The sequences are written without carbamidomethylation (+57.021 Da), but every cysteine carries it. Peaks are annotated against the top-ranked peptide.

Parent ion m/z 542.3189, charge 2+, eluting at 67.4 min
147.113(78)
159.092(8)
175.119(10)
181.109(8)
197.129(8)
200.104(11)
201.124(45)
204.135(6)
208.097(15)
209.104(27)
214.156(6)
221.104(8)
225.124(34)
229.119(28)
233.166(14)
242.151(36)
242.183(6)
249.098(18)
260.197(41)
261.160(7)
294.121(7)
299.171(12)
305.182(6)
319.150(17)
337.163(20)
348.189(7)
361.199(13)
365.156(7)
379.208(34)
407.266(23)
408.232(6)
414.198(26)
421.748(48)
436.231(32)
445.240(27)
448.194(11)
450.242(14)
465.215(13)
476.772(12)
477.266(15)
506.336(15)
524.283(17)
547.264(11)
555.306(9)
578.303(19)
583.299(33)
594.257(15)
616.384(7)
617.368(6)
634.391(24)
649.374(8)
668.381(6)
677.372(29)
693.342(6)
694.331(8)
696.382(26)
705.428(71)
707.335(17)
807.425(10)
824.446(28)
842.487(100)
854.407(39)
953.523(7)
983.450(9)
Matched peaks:
- 147.113: y1 +K
- 260.197: y2 +L
- 407.266: y3 +F
- 506.336: y4 +V
- 634.391: y5 +Q
- 705.428: y6 +A
- 842.487: y7 +H
- 421.748: y7++
- 242.151: b2 +LQ
- 379.208: b3 +H
- 450.242: b4 +A
- 578.303: b5 +Q
- 677.372: b6 +V
- 824.446: b7 +F
- 617.368: y5-NH3
- 953.523: y8-NH3
- 477.266: y8-NH3++
- 225.124: b2-NH3
- 361.199: b3-H2O
- 214.156: a2
- 649.374: a6
- 181.109: internal-HA-CO
- 200.104: internal-AQ
- 209.104: internal-HA
- 233.166: internal-FL-CO
- 261.160: internal-FL
- 299.171: internal-AQV
- 337.163: internal-QHA
- 436.231: internal-HAQV
Candidates, best first:
- LQHAQVFLK (prob. 0.99)
Modifications: none; Elemental formula: C51H82N14O12; Monoisotopic mass: 1082.6237 Da; Error: -0.4 ppm; Intensity explained: 61%; Cleavages seen: 7 of 8; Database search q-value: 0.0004; Taxon: Rattus norvegicus; Measured neutral mass: 1082.623 Da; Peptide ends: one end was not made by the enzyme; Residues the ladder does not order: L1-Q2

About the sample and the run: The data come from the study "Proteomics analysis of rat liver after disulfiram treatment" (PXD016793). Origin (species): Rattus norvegicus. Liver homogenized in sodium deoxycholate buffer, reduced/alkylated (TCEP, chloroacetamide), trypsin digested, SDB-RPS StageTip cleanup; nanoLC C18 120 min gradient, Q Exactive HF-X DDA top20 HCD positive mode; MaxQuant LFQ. Conditions of this sample: strain: Sprague-Dawley; material: liver; treatment: none (standard diet alone); dose: 0 mg/kg body weight; medium: standard diet; time: 12 weeks. The proteins had been digested by trypsin. For these spectra the fragmentation method was HCD.